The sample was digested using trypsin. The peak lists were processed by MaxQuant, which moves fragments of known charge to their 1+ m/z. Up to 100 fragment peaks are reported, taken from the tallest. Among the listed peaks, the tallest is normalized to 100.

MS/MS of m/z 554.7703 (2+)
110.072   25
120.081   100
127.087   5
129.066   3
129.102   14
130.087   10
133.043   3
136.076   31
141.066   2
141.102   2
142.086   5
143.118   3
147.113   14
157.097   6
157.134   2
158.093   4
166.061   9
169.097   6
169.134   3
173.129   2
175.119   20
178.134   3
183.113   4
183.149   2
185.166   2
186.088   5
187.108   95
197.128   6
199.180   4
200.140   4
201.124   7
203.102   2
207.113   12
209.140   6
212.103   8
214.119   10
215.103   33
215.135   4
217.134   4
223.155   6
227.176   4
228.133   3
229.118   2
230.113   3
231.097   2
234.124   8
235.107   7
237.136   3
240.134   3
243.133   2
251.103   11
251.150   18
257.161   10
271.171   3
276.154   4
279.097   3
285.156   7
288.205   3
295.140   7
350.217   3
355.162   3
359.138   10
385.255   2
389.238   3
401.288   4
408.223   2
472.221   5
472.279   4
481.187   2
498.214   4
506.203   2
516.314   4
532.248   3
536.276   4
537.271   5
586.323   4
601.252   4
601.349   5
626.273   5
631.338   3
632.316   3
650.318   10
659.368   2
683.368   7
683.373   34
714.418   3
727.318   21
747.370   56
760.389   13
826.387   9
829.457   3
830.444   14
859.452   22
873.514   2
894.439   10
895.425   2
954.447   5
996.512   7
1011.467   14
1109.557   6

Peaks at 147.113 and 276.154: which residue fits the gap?
With a residue mass of 129.043, glutamate (E) matches the gap of 129.041.

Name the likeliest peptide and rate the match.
{"DVFPNM[+15.9949]LEK": "99%"}

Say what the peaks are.
Imm-F at 120.081, y(1)-18 at 129.102, y(1)-17 at 130.087, y(1) at 147.113, a(2) at 187.108, b(2) at 215.103, y(2) at 276.154, internal-PNM[+15.9949] at 359.138, y(3) at 389.238, internal-PNM[+15.9949]L at 472.221, y(4)-64 at 472.279, internal-FPNM[+15.9949] at 506.203, y(4) at 536.276, y(5)-64 at 586.323, y(5) at 650.318, y(6)-64 at 683.373, y(6) at 747.370, y(7)-64 at 830.444, y(7) at 894.439

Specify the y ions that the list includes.
y1, y2, y3, y4, y5, y6 and y7.

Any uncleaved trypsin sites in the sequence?
Missed cleavages: none.

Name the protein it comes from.
glutathione transferase (SFRICE027725.2, A0A2H1VZ98, Spodoptera frugiperda), residues 124 to 132; it is shared, with other genes numbering 1.

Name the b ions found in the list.
b2.